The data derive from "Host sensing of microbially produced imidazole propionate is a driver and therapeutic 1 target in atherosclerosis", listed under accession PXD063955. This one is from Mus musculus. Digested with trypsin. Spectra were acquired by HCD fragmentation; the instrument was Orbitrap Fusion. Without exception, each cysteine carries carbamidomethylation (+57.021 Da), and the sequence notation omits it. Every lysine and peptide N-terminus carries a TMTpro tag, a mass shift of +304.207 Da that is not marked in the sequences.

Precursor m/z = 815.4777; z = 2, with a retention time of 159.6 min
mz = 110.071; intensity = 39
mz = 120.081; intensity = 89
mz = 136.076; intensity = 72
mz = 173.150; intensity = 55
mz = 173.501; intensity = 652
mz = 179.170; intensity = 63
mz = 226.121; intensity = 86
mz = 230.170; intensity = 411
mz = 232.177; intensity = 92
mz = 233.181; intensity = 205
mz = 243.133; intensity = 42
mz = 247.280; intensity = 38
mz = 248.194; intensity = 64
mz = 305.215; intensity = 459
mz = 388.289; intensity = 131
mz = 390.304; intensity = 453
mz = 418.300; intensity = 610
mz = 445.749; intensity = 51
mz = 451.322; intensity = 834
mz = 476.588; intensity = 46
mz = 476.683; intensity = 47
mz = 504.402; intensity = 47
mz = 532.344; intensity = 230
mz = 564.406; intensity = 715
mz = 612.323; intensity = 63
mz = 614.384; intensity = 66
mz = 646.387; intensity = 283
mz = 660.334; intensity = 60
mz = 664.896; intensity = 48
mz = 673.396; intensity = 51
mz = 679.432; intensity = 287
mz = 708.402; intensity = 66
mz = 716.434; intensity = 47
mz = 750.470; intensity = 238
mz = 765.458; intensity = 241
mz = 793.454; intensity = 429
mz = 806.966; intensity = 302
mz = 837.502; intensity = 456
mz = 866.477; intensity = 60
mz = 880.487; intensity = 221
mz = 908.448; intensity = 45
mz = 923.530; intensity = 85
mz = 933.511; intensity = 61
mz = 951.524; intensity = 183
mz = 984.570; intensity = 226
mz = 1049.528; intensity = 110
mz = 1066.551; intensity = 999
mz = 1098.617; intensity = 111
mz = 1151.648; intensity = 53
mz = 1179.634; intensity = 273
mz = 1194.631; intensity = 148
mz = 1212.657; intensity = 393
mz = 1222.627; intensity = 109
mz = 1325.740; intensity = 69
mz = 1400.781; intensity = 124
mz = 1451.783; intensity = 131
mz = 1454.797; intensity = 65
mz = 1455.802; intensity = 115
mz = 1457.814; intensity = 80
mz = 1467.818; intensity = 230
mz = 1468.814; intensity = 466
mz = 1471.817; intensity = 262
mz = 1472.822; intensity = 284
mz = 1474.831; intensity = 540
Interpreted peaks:
b7: 1066.551
y1: 451.322
y2: 564.406
b1: 418.300
cleaved tag: 305.215
y5: 837.502
a1: 390.304
b4: 793.454
y8: 1212.657
prec-NH3(2+): 806.966
y3: 679.432
b3: 646.387
b8: 1179.634
a4: 765.458
y4: 750.470
b2: 532.344
y6: 984.570
b5: 880.487
b6: 951.524
y7: 1098.617
b7-NH3: 1049.528
immonium F: 120.081
a6: 923.530
b6-H2O: 933.511
a8: 1151.648
Best hit: INNFSADIK 99%
Modifications: only the fixed ones; Elemental formula: C61[13C]14H122N14[15N]4O21; Error: +1.6 ppm; Explained intensity: 61%; Backbone bonds with an ion: 8 of 8; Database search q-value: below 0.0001; Observed mass: 1628.941 Da